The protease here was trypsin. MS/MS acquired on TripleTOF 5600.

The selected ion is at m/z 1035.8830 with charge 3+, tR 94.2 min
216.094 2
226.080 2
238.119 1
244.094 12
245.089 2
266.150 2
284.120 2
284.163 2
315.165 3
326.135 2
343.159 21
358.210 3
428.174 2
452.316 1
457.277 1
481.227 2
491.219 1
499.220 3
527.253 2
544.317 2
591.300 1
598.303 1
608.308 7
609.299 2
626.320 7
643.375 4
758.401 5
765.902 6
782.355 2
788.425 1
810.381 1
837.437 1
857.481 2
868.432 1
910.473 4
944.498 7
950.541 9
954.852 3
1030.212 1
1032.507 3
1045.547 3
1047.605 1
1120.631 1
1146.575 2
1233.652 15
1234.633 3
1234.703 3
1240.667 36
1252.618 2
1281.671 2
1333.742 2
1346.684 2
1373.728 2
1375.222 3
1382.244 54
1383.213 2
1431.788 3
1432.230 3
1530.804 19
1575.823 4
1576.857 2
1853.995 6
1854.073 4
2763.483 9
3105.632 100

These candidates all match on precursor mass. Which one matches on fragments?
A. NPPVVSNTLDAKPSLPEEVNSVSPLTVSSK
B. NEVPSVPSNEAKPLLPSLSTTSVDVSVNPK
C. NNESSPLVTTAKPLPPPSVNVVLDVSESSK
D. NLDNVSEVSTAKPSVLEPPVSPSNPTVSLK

B

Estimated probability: 0.99
Marked peaks:
- a2, 216.09
- b2-H2O, 226.08
- b2, 244.09
- int VPS-H2O, 266.15
- int VPS, 284.16
- a3, 315.17
- b3-NH3, 326.14
- b3, 343.16
- y3, 358.21
- y4, 457.28
- int PSNEA, 499.22
- b5, 527.25
- y5, 544.32
- b6-H2O, 608.31
- b6-NH3, 609.30
- b6, 626.32
- y6, 643.38
- y7, 758.40
- y15++, 765.90
- b15++, 788.43
- y8, 857.48
- y9, 944.50
- y28+++, 954.85
- precursor-NH3+++, 1030.21
- y10, 1045.55
- y12, 1233.65
- y24++, 1240.67
- b12, 1252.62
- b25++, 1281.67
- y26++, 1333.74
- y27-NH3++, 1373.73
- y27++, 1382.24
- y28++, 1431.79
- y15, 1530.80
- b15, 1575.82
- y18, 1854.00
- y27, 2763.48
- precursor, 3105.63